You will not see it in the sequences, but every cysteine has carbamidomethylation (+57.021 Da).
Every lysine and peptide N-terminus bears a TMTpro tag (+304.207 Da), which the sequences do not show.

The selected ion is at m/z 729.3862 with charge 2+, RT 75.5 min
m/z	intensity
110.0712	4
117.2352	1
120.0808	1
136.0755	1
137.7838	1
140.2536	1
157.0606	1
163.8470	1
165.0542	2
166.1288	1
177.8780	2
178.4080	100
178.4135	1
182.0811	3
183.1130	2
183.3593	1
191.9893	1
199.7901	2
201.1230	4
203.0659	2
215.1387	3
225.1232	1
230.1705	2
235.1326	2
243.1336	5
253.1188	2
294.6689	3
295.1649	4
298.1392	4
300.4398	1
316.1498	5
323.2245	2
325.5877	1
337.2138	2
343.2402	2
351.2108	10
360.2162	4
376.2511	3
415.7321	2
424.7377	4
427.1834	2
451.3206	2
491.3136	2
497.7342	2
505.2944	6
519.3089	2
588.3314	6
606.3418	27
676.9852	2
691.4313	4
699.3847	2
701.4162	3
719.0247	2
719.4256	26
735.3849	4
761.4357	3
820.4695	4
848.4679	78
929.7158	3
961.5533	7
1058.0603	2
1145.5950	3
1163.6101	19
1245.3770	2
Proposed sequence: AETLELSDLY
Probability: 0.99
Also possible: nothing close
Modified residues: only the fixed ones
Elemental formula: C59[13C]7H105N11[15N]2O23
Theoretical neutral mass: 1456.7622 Da
Precursor error: -3.0 ppm
Backbone bonds with an ion: 8 of 9
Source protein: EH domain-binding protein 1 (EHBP1, Q8NDI1)
Taxon: Homo sapiens
Peptide ends: one end was not made by the enzyme
Stretches of unproven order: S7-D8
Assigned peaks:
182.0811 y1+
295.1649 y2+
376.2511 b1+
505.2944 b2+
606.3418 b3+
719.4256 b4+
848.4679 b5+
961.5533 b6+
1163.6101 b8+
588.3314 b3-H2O+
701.4162 b4-H2O+
1145.5950 b8-H2O+
691.4313 a4+
820.4695 a5+
183.1130 internal LS-H2O
201.1230 internal LS
203.0659 internal SD
215.1387 internal TL
225.1232 internal LE-H2O
243.1336 internal LE
298.1392 internal LSD-H2O
316.1498 internal LSD
136.0755 Imm-Y

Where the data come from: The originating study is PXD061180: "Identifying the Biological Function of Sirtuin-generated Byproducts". The sample was sourced from Homo sapiens. Conditions of this sample: strain: HCT116; material: cell lysate; extract: soluble fraction after 48-58 °C heat gradient; multiplexed treatments: water control, O-acetyl-ADP-ribose, ADP-ribose, nicotinamide, NAD, AMP (1 mM each). The peptides come from proteins digested with trypsin. Tandem mass spectra were obtained on Orbitrap Fusion Lumos by means of HCD fragmentation.